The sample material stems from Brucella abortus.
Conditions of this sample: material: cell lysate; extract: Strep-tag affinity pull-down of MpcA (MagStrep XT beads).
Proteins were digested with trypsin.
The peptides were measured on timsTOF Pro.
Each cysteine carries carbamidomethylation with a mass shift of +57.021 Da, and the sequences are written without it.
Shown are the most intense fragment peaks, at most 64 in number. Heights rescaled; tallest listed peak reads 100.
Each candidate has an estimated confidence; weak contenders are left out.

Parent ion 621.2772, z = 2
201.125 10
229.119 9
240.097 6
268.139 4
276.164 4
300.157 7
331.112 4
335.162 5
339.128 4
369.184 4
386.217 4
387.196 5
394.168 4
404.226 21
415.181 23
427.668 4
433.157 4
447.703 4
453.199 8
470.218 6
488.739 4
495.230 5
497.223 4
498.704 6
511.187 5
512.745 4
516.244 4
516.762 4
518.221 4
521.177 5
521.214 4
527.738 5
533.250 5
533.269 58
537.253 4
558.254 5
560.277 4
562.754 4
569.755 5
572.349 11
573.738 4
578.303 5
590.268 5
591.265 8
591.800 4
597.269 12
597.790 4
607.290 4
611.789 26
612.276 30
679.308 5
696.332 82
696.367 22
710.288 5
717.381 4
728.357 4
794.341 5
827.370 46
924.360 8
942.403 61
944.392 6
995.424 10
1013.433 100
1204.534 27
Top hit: DIADMYEQTR (confidence 0.99)
Matched intensity: 63%
Bond coverage: 7 of 9
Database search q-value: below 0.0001
Protein match: Glutamyl-tRNA(Gln) amidotransferase subunit A (gatA, Q577Z3)
Position in protein: 342-351
Taxon: Brucella abortus
Neutral mass: 1240.540 Da
Fragment assignments: 276.164 -> y2, 404.226 -> y3, 533.269 -> y4, 696.332 -> y5, 827.370 -> y6, 942.403 -> y7, 1013.433 -> y8, 229.119 -> b2, 300.157 -> b3, 415.181 -> b4, 386.217 -> y3-H2O, 387.196 -> y3-NH3, 516.244 -> y4-NH3, 679.308 -> y5-NH3, 995.424 -> y8-H2O, 498.704 -> y8-NH3²⁺, 201.125 -> a2, 612.276 -> parent-H2O²⁺